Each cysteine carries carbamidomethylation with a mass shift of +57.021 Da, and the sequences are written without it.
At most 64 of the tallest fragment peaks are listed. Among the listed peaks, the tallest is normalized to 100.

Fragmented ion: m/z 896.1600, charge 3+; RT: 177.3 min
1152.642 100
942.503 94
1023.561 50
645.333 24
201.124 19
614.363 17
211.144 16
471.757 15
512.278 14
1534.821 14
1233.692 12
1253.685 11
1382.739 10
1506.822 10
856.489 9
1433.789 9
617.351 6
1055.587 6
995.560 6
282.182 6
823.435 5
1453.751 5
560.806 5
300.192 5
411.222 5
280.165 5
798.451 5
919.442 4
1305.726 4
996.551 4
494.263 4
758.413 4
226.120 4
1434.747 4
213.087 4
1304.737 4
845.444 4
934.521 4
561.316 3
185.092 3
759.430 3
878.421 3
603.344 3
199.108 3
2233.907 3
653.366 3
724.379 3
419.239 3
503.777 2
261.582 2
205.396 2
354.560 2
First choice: SLVASRPSPQPLAETPIPSLPEFPR
Estimated probability: 99%
Elemental formula: C122H196N32O36
Monoisotopic mass: 2685.4490 Da
Mass error: +3.4 ppm
Matched intensity: 88%
Backbone bonds with an ion: 16 of 24
Protein: Tensin-1 (TNS1, Q9HBL0)
Precursor neutral mass: 2685.458 Da
Residues whose order the peaks leave open: S1-L2, A4-R6, P7-S8, P9-Q10, P21-E22, F23-R25
Annotation: y10 = 1152.642, y8 = 942.503, b10 = 1023.561, y5 = 645.333, b2 = 201.124, b6 = 614.363, int PL = 211.144, y8^2 = 471.757, b10^2 = 512.278, b15 = 1534.821, b12 = 1233.692, y11 = 1253.685, y12 = 1382.739, a15 = 1506.822, b14 = 1433.789, b12^2 = 617.351, y9 = 1055.587, a10 = 995.560, b3-H2O = 282.182, y15-H2O^2 = 823.435, y13 = 1453.751, b11^2 = 560.806, b3 = 300.192, int PLAE = 411.222, b8 = 798.451, y6 = 758.413, int PQ = 226.120, b13 = 1304.737, y7 = 845.444, int PS = 185.092, int TP = 199.108, y3 = 419.239, b10-NH3^2 = 503.777

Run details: The sample originates from Homo sapiens. The method of fragmentation was HCD.